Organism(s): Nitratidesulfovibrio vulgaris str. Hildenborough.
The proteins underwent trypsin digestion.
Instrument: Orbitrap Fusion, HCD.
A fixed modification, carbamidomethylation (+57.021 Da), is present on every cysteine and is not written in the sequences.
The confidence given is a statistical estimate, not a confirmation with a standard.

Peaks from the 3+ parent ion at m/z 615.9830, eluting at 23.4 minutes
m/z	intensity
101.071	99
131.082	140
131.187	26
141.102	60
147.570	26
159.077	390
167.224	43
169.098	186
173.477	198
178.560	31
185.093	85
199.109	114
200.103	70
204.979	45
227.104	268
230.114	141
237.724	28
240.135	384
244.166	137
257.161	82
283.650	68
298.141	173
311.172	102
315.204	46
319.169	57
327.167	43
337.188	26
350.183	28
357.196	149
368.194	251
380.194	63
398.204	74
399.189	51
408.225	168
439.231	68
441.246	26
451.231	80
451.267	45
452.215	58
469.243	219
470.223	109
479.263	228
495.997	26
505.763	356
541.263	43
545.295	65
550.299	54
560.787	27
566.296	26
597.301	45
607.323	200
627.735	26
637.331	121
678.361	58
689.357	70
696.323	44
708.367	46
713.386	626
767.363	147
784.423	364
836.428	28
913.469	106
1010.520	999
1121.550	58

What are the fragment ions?
  1010.52 y10
  713.39 y7
  159.08 b2
  240.14 int AAP
  784.42 y8
  505.76 y10 2+
  227.10 int PE
  368.19 int PAAQ
  479.26 int PAAPAA
  469.24 b6
  169.10 int AP
  298.14 int PEA
  408.23 int PAAPA
  357.20 y7 2+
  230.11 b3
  131.08 a2
  244.17 y2
  637.33 b8
  199.11 int PE-CO
  470.22 int PATEA
  913.47 y9
  311.17 int AAPA
  101.07 immonium Q
  451.23 b6-H2O
  398.20 b5
  689.36 y14 2+
  200.10 int AQ
  545.30 y5
  380.19 b5-H2O
  141.10 int AP-CO
  1121.55 y11-NH3
  399.19 int PATE
  708.37 b9
  315.20 y3
  327.17 b4
  836.43 b10
  560.79 y11-H2O 2+
  566.30 b7
  441.25 a6
  337.19 int PAAP

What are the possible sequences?
SAAPAAPAAQPEAPATEAPK (confidence 0.99)